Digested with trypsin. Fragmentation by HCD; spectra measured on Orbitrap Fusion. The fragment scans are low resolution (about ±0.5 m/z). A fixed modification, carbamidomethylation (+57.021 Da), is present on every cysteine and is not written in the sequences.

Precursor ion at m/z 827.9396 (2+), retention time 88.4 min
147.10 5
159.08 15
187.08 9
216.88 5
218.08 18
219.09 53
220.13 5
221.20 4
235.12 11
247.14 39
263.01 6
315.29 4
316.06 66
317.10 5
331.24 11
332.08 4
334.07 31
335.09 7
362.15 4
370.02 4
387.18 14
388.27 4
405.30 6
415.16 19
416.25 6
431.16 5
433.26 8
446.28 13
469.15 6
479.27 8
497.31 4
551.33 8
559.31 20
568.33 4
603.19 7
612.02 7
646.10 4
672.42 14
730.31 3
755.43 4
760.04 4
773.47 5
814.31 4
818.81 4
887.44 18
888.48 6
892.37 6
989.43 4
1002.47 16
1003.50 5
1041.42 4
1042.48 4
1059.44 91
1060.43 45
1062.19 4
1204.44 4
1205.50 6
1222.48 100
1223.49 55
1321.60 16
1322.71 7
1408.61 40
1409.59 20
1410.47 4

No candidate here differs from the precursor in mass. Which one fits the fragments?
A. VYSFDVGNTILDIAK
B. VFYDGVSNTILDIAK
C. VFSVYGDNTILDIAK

C, that is, VFSVYGDNTILDIAK.

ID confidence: 99%
Marked peaks: 147.10 y(1), 218.08 y(2), 219.09 a(2), 247.14 b(2), 316.06 b(3)-H2O, 331.24 y(3), 334.07 b(3), 387.18 y(7)(2+), 405.30 a(4), 415.16 b(4)-H2O, 416.25 b(4)-H2O+i, 433.26 b(4), 446.28 y(4), 559.31 y(5), 568.33 a(5), 612.02 y(11)(2+), 672.42 y(6), 755.43 y(7)-H2O, 773.47 y(7), 887.44 y(8), 888.48 y(8)+i, 1002.47 y(9), 1003.50 y(9)+i, 1041.42 y(10)-H2O, 1042.48 y(10)-NH3, 1059.44 y(10), 1060.43 y(10)+i, 1204.44 y(11)-H2O, 1205.50 y(11)-NH3, 1222.48 y(11), 1223.49 y(11)+i, 1321.60 y(12), 1322.71 y(12)+i, 1408.61 y(13), 1409.59 y(13)+i